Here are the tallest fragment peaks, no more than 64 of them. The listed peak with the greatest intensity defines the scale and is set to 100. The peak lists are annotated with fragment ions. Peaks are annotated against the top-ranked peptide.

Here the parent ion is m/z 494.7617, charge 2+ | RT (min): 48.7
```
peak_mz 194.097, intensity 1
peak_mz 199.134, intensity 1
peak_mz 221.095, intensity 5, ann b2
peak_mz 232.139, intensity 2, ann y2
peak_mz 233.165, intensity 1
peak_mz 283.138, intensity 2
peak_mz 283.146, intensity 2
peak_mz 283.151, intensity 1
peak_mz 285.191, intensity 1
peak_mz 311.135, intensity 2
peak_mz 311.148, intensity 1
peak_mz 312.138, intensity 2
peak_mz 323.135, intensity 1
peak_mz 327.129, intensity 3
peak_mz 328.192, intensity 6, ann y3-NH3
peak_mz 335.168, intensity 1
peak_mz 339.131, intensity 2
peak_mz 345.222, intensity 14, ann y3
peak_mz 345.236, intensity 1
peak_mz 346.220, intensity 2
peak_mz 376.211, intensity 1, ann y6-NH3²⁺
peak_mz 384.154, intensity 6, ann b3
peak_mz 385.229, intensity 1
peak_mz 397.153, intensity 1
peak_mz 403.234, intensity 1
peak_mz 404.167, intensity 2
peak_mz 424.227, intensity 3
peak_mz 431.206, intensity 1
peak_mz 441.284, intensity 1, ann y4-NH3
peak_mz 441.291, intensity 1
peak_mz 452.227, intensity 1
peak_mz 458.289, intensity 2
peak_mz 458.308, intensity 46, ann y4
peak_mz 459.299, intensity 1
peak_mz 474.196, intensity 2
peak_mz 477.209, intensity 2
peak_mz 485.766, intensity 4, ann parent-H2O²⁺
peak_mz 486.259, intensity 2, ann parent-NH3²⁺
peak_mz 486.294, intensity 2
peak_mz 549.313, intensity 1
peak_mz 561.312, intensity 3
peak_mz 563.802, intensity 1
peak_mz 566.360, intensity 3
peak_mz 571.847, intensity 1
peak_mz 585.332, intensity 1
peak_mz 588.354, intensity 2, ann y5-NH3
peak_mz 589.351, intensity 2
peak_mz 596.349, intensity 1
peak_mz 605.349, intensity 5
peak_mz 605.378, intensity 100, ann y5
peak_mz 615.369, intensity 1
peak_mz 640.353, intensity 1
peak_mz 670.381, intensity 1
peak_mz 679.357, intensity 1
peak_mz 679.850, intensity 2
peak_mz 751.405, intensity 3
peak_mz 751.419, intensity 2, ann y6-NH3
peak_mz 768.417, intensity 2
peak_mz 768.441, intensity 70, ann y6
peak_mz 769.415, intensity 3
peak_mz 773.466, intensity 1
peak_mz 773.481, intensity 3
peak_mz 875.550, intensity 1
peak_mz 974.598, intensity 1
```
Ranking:
- GYYFILGR (99%)
Elemental formula: C49H69N11O11
Matched intensity: 75%
Bond coverage: 5 of 7
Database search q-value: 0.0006
Organism: Candidatus Lokiarchaeum

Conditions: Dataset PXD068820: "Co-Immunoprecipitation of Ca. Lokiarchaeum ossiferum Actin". Sample organism: Candidatus Lokiarchaeum ossiferum. Sample conditions: material: formaldehyde-crosslinked cell lysate; treatment: anti-Lokiactin antibody pull-down; extract: immunoprecipitation, on-bead digest. Protease for the digest: trypsin. For these measurements the instrument was timsTOF HT.